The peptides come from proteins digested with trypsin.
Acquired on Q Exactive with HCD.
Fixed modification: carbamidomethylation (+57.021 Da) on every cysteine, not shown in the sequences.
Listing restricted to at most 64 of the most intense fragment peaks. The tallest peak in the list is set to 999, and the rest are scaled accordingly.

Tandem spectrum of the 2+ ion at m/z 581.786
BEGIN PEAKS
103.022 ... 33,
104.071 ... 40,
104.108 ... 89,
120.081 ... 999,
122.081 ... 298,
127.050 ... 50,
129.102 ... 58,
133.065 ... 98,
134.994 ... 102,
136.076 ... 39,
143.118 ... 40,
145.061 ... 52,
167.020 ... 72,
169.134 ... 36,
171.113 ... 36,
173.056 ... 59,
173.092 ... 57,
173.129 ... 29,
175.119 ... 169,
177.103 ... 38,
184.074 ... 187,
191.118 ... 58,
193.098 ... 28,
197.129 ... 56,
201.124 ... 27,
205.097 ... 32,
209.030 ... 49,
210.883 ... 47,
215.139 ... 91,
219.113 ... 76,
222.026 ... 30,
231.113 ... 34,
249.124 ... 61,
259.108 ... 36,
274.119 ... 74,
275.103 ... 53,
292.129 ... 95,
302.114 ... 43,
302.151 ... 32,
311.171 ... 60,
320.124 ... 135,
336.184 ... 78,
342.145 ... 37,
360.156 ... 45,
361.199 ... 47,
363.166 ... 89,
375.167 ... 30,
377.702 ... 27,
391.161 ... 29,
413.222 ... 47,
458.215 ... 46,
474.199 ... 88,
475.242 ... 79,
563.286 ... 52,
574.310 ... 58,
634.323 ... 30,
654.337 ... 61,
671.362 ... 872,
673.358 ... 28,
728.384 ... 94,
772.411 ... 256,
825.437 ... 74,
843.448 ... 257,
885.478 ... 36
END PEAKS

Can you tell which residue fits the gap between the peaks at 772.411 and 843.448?
gap=71.037; residue=alanine (A); residue mass=71.037

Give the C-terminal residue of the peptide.
Arginine, symbol R.

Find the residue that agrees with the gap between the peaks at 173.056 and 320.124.
The observed gap, 147.068, agrees with the residue mass of phenylalanine (F), 147.068.

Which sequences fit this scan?
N(deam)GFATPVNWR (prob. 0.99)

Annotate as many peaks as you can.
| m/z | ion |
|---|---|
| 120.081 | imm F |
| 145.061 | a2 |
| 169.134 | int. PV-CO |
| 173.056 | b2 |
| 173.092 | int. AT |
| 175.119 | y1 |
| 177.103 | int. GF-CO |
| 191.118 | int. FA-CO |
| 197.129 | int. PV |
| 205.097 | int. GF |
| 219.113 | int. FA |
| 292.129 | a3 |
| 302.114 | b3-H2O |
| 311.171 | int. PVN |
| 320.124 | b3 |
| 336.184 | y5(2+) |
| 361.199 | y2 |
| 363.166 | a4 |
| 377.702 | y6-H2O(2+) |
| 391.161 | b4 |
| 413.222 | y7-H2O(2+) |
| 458.215 | y3-NH3 |
| 474.199 | b5-H2O |
| 475.242 | y3 |
| 574.310 | y4 |
| 654.337 | y5-NH3 |
| 671.362 | y5 |
| 772.411 | y6 |
| 825.437 | y7-H2O |
| 843.448 | y7 |